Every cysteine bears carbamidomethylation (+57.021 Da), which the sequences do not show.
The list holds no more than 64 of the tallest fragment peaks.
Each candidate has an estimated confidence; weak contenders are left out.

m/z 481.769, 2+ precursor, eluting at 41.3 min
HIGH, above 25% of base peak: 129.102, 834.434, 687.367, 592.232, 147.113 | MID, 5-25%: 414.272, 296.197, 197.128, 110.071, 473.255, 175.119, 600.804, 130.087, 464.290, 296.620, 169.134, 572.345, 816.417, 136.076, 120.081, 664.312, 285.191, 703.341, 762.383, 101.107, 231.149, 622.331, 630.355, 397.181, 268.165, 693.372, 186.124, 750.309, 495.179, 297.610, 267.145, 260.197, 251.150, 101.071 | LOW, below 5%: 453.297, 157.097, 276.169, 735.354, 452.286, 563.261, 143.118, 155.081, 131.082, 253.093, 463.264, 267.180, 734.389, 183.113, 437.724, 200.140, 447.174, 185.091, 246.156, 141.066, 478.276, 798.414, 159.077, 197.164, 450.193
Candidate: KFDGTPGIK
Posterior probability: 50%
Alternatives: KFDGTPGLK 50%
The sequence fits with Ile and with Leu.
Observed mass: 961.523 Da
Ion assignments (best match): a1 101.107; imm(F) 120.081; y1-H2O 129.102; y1-NH3 130.087; y1 147.113; y2 260.197; int. PGI 268.165; b2 276.169; y4 414.272; p-NH3++ 473.255; y6 572.345; y7 687.367; b7 703.341; b8-H2O 798.414; b8 816.417; y8 834.434
Further peaks fit a co-eluting peptide: HLQVSGASAPCCR, 3+, precursor 481.56. Ions: y1 175.119; b2 251.150; b4 478.276; y3 495.179; y4 592.232; b6 622.331; b7 693.372

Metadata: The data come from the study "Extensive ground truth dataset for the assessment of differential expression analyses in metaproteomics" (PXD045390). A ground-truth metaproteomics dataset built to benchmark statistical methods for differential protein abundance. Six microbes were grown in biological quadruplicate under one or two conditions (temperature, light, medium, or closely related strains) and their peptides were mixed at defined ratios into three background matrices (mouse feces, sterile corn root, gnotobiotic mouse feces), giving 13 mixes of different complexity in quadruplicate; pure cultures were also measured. Proteolysis: trypsin. Fragmentation by HCD; spectra measured on Orbitrap Exploris 480.